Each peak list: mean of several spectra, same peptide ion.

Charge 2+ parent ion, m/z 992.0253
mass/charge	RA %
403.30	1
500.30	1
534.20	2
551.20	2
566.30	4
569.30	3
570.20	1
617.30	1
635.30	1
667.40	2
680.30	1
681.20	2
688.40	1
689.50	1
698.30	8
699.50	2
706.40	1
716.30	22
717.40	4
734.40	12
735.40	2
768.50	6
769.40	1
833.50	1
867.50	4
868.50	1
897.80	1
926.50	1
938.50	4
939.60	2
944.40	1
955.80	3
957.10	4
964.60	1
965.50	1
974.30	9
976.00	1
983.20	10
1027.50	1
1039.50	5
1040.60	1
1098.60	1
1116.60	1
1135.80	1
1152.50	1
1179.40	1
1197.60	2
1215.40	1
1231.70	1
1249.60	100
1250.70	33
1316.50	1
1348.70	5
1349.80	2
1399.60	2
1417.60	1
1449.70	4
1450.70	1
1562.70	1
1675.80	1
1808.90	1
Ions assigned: y4+ at 566.30; y5+ at 667.40; b7-H2O+ at 716.30; b7-H2O+ isotope at 717.40; b7+ at 734.40; b7+ isotope at 735.40; y6+ at 768.50; y6+ isotope at 769.40; y7+ at 867.50; y7+ isotope at 868.50; y8+ at 938.50; y8+ isotope at 939.60; prec-H2O++ at 983.20; y9+ at 1039.50; y9+ isotope at 1040.60; b12-H2O+ at 1197.60; y11+ at 1249.60; y11+ isotope at 1250.70; y12+ at 1348.70; y12+ isotope at 1349.80; y13+ at 1449.70; y13+ isotope at 1450.70
Peptide candidates:
#1 GIFSETVPITAVTTYIDR: firm, 99%
Elemental formula: C90H143N21O29; Calculated monoisotopic mass: 1982.0361 Da; Source protein: Protein lsb5 (lsb5, P87308); Order not fixed by the main ion series: G1-E5, P8-I9, Y15-R18

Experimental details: The sample was obtained from Schizosaccharomyces pombe. The method of fragmentation was CID. MS2 resolution: low (0.5 m/z tolerance).